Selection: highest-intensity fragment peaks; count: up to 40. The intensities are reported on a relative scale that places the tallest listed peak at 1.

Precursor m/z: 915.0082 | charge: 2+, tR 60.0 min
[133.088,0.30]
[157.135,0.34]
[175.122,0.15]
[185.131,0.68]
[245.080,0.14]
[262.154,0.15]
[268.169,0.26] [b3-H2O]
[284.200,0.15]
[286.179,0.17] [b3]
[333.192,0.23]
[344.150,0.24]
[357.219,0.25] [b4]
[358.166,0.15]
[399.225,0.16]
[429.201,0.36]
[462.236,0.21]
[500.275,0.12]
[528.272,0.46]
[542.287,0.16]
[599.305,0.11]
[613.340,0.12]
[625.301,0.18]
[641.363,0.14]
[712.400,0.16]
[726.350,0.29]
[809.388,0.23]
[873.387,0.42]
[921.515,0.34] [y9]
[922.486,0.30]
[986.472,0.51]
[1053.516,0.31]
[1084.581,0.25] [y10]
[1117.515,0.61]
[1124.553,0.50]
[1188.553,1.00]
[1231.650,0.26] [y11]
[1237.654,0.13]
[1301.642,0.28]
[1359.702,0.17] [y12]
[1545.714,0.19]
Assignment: ATLALQFYP[Oxidation]VLAGSAYK
Certainty: very weak
Other contenders: none
Neutral mass: 1828.002 Da

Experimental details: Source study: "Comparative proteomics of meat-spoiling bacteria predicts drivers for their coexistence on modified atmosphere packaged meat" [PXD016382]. Sample details: material: bacterial cells; medium: meat simulation medium; time: exponential growth phase. The digestion used trypsin. Instrument and fragmentation method: Q Exactive HF-X, HCD.